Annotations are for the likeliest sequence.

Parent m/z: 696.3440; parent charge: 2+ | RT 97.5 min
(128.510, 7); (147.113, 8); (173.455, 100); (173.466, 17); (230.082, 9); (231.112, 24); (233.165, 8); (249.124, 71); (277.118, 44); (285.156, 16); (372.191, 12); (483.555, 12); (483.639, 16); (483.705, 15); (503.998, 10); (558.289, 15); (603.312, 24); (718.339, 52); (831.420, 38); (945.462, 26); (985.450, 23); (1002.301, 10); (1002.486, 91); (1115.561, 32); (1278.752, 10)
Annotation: 147.11: y1 | 603.31: y5 | 718.34: y6 | 831.42: y7 | 945.46: y8 | 1002.49: y9 | 1115.56: y10 | 558.29: y10++ | 277.12: b2 | 985.45: y9-NH3 | 372.19: b3-H2O | 249.12: a2 | 285.16: LGN internal
First choice: EFLGNLDNNS(fo)LK, high
Matched intensity: 66% | Bonds covered: 7 of 11 | Protein match: Lactadherin (Mfge8, P21956) | Taxon: Mus musculus | Measured neutral mass: 1390.673 Da

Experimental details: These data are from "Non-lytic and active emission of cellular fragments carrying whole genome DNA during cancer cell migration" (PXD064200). Species sampled: Mus musculus. Enzyme used for proteolysis: trypsin. Instrument: Orbitrap Fusion.